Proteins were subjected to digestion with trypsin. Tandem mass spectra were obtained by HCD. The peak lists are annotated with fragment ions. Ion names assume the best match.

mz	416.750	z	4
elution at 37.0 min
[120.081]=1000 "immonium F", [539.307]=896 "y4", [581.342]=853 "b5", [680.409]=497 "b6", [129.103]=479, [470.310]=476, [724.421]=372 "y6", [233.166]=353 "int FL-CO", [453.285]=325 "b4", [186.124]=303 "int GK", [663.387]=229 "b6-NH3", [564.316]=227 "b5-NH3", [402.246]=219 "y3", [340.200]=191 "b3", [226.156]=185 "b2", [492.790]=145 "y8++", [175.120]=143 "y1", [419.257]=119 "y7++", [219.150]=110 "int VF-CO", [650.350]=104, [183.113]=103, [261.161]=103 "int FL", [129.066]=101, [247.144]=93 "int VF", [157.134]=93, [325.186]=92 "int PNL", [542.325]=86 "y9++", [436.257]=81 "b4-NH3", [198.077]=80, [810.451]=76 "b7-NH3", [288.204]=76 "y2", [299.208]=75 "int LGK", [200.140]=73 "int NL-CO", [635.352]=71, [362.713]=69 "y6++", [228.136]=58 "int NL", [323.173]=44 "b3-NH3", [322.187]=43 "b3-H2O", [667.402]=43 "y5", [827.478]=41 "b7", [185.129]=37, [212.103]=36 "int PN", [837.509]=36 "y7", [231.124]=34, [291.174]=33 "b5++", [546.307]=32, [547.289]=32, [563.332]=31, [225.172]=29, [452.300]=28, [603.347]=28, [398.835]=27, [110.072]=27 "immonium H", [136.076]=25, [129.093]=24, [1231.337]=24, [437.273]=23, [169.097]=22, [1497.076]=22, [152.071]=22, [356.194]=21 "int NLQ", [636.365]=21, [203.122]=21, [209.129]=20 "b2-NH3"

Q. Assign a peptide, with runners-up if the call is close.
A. KPNLQVFLGKHNLR (confidence 99%)

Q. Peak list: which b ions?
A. b2, b3, b4, b5, b6 and b7.

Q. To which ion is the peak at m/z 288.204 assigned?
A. m/z 288.204 is y2: the last 2 residues (LR), charge 1+.

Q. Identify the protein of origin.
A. Kallikrein-6 (KLK6, Q92876), residues 65 to 78.

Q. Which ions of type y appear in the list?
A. y1, y2, y3, y4, y5, y6, y7, y8 and y9.